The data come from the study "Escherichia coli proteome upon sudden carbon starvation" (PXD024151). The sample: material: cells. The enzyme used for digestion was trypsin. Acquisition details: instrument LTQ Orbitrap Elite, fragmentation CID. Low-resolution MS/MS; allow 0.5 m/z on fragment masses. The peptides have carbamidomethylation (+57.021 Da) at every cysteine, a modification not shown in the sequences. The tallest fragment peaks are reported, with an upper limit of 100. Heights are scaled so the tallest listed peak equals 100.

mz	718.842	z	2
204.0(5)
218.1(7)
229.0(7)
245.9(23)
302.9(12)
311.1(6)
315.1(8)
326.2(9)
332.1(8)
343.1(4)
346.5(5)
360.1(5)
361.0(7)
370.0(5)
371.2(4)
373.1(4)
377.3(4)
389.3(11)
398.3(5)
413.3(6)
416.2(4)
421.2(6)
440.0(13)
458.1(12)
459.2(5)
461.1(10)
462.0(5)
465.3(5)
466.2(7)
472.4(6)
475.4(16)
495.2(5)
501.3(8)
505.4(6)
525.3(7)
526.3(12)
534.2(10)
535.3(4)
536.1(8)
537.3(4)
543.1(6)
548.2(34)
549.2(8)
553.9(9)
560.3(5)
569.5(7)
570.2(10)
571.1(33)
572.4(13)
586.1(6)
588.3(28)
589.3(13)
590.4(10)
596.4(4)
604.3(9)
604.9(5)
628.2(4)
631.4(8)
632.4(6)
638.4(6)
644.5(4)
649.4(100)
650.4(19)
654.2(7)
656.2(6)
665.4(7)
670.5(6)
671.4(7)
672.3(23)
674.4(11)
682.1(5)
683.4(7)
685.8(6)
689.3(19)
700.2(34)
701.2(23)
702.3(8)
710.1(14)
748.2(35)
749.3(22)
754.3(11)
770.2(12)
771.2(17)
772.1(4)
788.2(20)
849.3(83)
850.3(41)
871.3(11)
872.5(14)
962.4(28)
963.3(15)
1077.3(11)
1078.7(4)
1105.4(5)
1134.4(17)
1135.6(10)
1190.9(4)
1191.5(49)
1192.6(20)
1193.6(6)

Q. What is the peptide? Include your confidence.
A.
1) NMGGDITVTSEQGK: 99%

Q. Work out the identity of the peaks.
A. {"y2": 204.0, "a2": 218.1, "b2-17": 229.0, "b2": 245.9, "b3": 302.9, "y3-17": 315.1, "y3": 332.1, "b4-17": 343.1, "b4": 360.1, "b5-17": 458.1, "b5-17 isotope": 459.2, "y4": 461.1, "y5": 548.2, "y5 isotope": 549.2, "a6": 560.3, "b6-18": 570.2, "b6-17": 571.1, "b6": 588.3, "b6 isotope": 589.3, "y6": 649.4, "y6 isotope": 650.4, "b7-17": 672.3, "b7": 689.3, "y7": 748.2, "y7 isotope": 749.3, "b8-18": 770.2, "b8-17": 771.2, "b8-17 isotope": 772.1, "b8": 788.2, "y8": 849.3, "y8 isotope": 850.3, "b9-18": 871.3, "y9": 962.4, "y9 isotope": 963.3, "y10": 1077.3, "b11": 1105.4, "y11": 1134.4, "y11 isotope": 1135.6, "y12": 1191.5, "y12 isotope": 1192.6}

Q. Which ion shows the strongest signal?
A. You are looking at y6 at m/z 649.4, which corresponds to the last 6 residues (TSEQGK), charge 1+.

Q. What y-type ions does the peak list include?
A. y2, y3, y4, y5, y6, y7, y8, y9, y10, y11 and y12.

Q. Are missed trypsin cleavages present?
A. None.